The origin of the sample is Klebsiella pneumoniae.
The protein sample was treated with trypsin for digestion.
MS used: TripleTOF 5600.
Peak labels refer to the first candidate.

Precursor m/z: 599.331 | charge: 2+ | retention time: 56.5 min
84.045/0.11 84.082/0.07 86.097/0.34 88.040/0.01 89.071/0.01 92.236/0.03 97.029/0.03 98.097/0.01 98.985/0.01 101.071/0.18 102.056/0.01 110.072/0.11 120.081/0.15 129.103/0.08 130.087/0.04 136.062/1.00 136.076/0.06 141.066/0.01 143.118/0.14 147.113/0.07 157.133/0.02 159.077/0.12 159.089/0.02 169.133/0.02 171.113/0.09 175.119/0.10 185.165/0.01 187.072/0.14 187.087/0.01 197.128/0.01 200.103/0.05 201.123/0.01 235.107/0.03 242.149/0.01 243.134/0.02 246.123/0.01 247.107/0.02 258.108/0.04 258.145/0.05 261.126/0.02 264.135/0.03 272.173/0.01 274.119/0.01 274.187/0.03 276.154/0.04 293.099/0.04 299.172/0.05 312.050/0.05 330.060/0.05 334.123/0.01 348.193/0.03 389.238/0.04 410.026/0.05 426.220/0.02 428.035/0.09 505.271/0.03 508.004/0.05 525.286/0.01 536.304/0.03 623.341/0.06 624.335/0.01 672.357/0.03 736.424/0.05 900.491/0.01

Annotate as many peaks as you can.
147.113 = y1, 276.154 = y2, 389.238 = y3, 536.304 = y4, 623.341 = y5, 736.424 = y6, 171.113 = b2, 299.172 = b3, 129.103 = y1-H2O, 130.087 = y1-NH3, 258.145 = y2-H2O, 505.271 = y8-H2O^2+, 143.118 = a2, 348.193 = LSF internal, 84.045 = imm E-H2O, 84.082 = imm K-NH3, 86.097 = imm L/I, 101.071 = imm Q, 102.056 = imm E, 120.081 = imm F, 136.076 = imm Y

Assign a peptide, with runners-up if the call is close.
- VAQYLSFLEK: 0.99